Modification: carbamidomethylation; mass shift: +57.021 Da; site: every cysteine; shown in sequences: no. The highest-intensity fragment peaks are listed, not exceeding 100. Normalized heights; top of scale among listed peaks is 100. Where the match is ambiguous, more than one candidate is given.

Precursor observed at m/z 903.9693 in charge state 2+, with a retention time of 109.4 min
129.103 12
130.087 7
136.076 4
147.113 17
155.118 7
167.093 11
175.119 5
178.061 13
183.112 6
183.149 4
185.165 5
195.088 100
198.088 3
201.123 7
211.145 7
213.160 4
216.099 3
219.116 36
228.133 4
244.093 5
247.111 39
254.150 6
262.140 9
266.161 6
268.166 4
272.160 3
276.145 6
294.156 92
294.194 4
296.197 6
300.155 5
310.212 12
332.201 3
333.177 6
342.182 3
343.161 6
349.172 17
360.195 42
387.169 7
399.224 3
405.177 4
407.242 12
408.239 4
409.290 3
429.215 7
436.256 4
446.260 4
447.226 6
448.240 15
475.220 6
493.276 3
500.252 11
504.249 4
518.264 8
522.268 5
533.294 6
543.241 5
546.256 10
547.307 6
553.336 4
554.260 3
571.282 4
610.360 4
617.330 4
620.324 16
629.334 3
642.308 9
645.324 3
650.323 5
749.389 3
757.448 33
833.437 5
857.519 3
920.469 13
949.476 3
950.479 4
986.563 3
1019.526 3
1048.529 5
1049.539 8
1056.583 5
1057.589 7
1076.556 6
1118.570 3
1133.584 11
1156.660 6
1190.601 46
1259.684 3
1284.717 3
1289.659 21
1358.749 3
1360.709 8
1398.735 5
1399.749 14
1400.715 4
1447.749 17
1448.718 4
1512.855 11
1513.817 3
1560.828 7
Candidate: M(ox)VLSAVGGGVSNVSSLADK [99%]
Calculated mass: 1805.9193 Da; Explained intensity: 42%; Bonds covered: 16 of 18; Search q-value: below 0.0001; Source protein: Cytochrome b-c1 complex subunit 1, mitochondrial (ucr-1, P98080); Residues: 219-237; Organism: Caenorhabditis elegans; Residues the ladder does not order: M1-V2, N12-V13
Annotated peaks:
y(13)	1190.601
b(3)	360.195
b(2)	247.111
a(2)	219.116
y(14)	1289.659
y(1)	147.113
y(16)	1447.749
y(6)	620.324
y(9)	920.469
y(1)-H2O	129.103
b(5)-H2O	500.252
y(12)	1133.584
y(2)	262.140
y(15)	1360.709
b(5)	518.264
y(1)-NH3	130.087
b(4)-H2O	429.215
y(17)	1560.828
y(5)	533.294
internal-LSA-H2O	254.150
b(2)-CH4SO	183.112
y(3)	333.177
b(4)	447.226
y(11)	1076.556
b(3)-CH4SO	296.197
y(8)	833.437
internal-LAD	300.155
b(6)	617.330
b(7)-CH4SO	610.360
y(4)	446.260
b(6)-CH4SO	553.336
internal-AVG	228.133
internal-LSA	272.160
a(3)	332.201
y(10)	1019.526
b(3)-H2O	342.182
Probably co-isolated: GHVIDQVAEVPLVVSDK (2+, m/z 903.00): b(2) 195.088, b(3) 294.156, y(3) 349.172, b(4) 407.242, y(4) 448.240, b(5) 522.268, y(5) 547.307, b(6) 650.323, b(7) 749.389, y(7) 757.448, b(9) 949.476

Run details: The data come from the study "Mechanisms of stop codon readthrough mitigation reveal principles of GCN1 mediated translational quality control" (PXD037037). Organisms in this study: Caenorhabditis elegans and Homo sapiens. The sample was digested using trypsin. MS/MS on Q Exactive HF, fragmentation by HCD.